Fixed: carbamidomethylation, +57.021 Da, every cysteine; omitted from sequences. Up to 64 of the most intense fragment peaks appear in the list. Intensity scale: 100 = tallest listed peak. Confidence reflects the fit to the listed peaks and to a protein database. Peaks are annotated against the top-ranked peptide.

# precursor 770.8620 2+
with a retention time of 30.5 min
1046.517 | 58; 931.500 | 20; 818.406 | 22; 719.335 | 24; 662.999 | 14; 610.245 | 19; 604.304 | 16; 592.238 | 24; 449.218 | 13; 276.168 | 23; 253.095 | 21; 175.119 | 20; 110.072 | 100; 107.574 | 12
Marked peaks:
  110.072 Imm-H
  175.119 y1
  253.095 int. DH
  276.168 y2
  592.238 b5-18
  604.304 y5
  610.245 b5
  719.335 y6
  818.406 y7
  931.500 y8
  1046.517 y9
Top hit: ELDHDLVDAQETR (prob. 90%)
PTMs: none | Matched intensity: 90% | Backbone bonds with an ion: 7 of 12 | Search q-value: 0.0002 | Measured neutral mass: 1539.709 Da | Residues whose order the peaks leave open: E1-H4, A9-E11

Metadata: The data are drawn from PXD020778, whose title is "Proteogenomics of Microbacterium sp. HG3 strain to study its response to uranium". Organism: Microbacterium sp. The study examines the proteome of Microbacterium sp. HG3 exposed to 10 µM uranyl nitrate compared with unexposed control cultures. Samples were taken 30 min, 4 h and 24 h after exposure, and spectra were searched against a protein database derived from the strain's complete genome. The sample: strain: HG3. Protein cleavage by trypsin. Mass spectrometer used: Q Exactive HF.